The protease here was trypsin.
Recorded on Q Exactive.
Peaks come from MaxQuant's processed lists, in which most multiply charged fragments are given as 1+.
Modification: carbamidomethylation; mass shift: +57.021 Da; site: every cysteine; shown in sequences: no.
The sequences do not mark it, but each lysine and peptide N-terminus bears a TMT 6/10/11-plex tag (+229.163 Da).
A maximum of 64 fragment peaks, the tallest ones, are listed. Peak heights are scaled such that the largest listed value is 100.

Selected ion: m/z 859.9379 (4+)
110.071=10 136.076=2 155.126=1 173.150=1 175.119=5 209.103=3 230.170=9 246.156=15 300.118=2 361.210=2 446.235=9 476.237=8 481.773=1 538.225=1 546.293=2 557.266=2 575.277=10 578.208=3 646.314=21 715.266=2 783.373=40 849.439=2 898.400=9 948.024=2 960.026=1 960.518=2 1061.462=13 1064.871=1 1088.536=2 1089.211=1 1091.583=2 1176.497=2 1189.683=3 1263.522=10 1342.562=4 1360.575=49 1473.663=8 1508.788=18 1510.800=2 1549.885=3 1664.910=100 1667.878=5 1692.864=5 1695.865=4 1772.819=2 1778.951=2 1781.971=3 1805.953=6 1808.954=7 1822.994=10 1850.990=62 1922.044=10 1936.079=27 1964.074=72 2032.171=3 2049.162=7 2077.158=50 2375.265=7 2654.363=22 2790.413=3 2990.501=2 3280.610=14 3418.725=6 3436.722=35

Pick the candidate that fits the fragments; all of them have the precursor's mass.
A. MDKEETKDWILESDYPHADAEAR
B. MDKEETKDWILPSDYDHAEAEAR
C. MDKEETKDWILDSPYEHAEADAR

Result: B, MDKEETKDWILPSDYDHAEAEAR.

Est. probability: 0.99
Fragment ions: {"immonium H": 110.07, "immonium Y": 136.08, "y1": 175.12, "internal HA": 209.10, "intact tag": 230.17, "y2": 246.16, "internal PSD": 300.12, "b1": 361.21, "y4": 446.24, "b2": 476.24, "b4++": 481.77, "b5++": 546.29, "y5-H2O": 557.27, "y5": 575.28, "internal PSDYD": 578.21, "y6": 646.31, "internal PSDYDH": 715.27, "y7": 783.37, "y8": 898.40, "y9": 1061.46, "b5": 1091.58, "y10": 1176.50, "y11": 1263.52, "y12-H2O": 1342.56, "y12": 1360.58, "y13": 1473.66, "b7": 1549.89, "b8": 1664.91, "y15": 1772.82, "a9": 1822.99, "b9": 1850.99, "a10": 1936.08, "b10": 1964.07, "a11": 2049.16, "b11": 2077.16, "b16": 2654.36, "p": 3436.72}